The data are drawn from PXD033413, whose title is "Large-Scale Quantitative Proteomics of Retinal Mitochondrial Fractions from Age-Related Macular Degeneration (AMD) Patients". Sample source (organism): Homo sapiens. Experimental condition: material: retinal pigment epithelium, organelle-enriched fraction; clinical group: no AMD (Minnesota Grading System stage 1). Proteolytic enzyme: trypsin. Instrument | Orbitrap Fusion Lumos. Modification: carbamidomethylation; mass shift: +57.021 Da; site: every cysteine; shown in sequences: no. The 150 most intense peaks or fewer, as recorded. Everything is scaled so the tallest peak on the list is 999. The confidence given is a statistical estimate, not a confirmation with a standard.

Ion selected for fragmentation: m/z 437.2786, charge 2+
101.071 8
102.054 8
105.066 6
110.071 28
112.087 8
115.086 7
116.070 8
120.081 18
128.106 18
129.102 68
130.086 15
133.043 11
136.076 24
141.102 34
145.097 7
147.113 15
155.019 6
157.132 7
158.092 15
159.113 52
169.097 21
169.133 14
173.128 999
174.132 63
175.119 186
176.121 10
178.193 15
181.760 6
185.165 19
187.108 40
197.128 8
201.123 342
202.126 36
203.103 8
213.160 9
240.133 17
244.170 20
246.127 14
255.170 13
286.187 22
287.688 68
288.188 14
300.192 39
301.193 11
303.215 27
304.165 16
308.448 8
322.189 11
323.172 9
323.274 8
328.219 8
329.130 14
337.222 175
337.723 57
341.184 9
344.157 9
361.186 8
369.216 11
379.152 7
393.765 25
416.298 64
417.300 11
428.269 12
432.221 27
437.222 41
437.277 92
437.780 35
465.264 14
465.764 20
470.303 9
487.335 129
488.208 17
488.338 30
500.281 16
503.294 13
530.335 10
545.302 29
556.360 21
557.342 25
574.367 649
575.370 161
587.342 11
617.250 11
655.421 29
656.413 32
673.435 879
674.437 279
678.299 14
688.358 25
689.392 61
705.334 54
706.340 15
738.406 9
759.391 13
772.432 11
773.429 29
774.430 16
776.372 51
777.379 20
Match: SIVSALKR
Confidence in the match: 0.99
Not ruled out: none found
Modifications: none; Elemental formula: C38H72N12O11; Monoisotopic mass: 872.5444 Da; Cleavages seen: 7 of 7; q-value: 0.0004; Protein: Complement C5 (C5, P01031); Residues whose order the peaks leave open: none
Peaks accounted for: 173.128 (a2), 673.435 (y6), 574.367 (y5), 201.123 (b2), 674.437 (y6 isotope), 175.119 (y1), 337.222 (y6²⁺), 575.370 (y5 isotope), 487.335 (y4), 437.277 (p²⁺), 287.688 (y5²⁺), 416.298 (y3), 174.132 (a2 isotope), 337.723 (y6²⁺ isotope), 159.113 (internal VS-CO), 187.108 (internal VS), 300.192 (b3), 202.126 (b2 isotope), 437.780 (p²⁺ isotope), 656.413 (y6-NH3), 488.338 (y4 isotope), 655.421 (y6-H2O), 303.215 (y2), 393.765 (y7²⁺), 557.342 (y5-NH3), 286.187 (y2-NH3), 556.360 (y5-H2O), 169.097 (internal VS-H2O), 244.170 (y4²⁺), 185.165 (internal IV-CO), 158.092 (y1-NH3), 288.188 (y5²⁺ isotope), 301.193 (b3 isotope), 417.300 (y3 isotope), 369.216 (b4-H2O), 176.121 (y1 isotope), 213.160 (internal IV), 112.087 (Imm-R-NH3), 328.219 (y6-H2O²⁺)